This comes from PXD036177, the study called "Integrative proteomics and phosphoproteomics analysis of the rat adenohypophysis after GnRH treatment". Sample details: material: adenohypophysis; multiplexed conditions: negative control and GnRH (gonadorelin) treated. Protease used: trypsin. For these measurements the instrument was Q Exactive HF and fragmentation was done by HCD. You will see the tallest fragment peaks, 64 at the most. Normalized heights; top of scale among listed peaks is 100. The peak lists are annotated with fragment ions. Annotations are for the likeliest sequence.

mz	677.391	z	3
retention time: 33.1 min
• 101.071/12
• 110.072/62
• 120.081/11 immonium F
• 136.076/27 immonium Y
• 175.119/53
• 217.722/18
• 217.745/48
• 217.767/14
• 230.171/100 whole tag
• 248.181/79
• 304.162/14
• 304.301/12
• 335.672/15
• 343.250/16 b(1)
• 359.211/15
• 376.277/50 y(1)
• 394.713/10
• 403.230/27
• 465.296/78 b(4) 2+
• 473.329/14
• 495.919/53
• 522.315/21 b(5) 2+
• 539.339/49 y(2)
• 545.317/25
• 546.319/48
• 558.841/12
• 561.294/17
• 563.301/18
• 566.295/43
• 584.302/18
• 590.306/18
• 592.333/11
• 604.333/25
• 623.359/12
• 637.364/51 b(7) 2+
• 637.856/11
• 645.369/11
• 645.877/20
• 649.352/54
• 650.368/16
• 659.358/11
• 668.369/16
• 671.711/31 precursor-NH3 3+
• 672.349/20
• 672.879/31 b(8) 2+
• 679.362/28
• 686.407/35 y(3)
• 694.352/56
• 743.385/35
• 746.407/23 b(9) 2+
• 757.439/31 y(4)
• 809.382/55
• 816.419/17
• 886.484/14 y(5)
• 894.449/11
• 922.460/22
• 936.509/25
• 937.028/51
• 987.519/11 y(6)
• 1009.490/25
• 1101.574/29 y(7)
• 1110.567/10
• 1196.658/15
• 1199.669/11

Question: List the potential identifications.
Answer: [TMT6plex]-LK[TMT6plex]NDNTEAFYK[TMT6plex]
Conf.: very strong
Lower-ranked matches: none close

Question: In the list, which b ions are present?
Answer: b1, b4, b5, b7, b8 and b9.

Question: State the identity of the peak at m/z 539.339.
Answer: The identity of the m/z 539.339 peak is y(2): the last 2 residues (YK), charge 1+.